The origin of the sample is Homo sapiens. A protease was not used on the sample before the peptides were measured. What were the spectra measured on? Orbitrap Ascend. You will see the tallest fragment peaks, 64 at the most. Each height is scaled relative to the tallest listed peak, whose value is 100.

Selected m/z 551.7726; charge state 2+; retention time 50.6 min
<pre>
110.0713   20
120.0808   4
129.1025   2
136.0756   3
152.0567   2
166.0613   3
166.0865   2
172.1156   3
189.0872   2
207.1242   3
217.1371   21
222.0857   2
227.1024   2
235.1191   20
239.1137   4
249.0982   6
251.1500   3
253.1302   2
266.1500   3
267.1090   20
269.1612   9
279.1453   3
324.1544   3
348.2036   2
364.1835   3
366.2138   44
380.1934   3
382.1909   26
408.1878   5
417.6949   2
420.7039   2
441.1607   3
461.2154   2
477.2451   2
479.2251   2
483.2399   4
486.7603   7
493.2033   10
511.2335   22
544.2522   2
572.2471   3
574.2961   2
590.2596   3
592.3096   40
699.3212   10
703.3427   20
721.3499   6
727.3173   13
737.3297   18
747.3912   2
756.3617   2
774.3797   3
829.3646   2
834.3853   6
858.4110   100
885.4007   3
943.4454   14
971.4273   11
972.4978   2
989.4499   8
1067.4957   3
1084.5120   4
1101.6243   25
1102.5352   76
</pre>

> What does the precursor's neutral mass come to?
It is 1101.531 Da, since (m/z − 1.00728) × 2 gives that value.

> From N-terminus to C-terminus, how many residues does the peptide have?
Residues: 9.

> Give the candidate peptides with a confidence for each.
#1 MIHEPEPHI (near certain)

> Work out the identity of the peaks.
mz,ion
110.07,imm(H)
207.12,int. PH-CO
217.14,a2
227.10,int. EP
235.12,int. PH
239.11,int. HE-CO
249.10,int. HE-H2O
251.15,y2-H2O
267.11,int. HE
269.16,y2
324.15,int. PEP
348.20,y3-H2O
364.18,b3-H2O
366.21,y3
380.19,int. IHE
382.19,b3
417.69,b7++
420.70,y7-H2O++
461.22,int. PEPH
477.25,y4-H2O
483.24,a4
493.20,int. HEPE
511.23,b4
574.30,y5-H2O
592.31,y5
703.34,y6-H2O
721.35,y6
737.33,b6
834.39,b7
858.41,y7
1102.54,p

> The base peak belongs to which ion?
m/z 858.4110 corresponds to y7, i.e. the last 7 residues (HEPEPHI), charge 1+.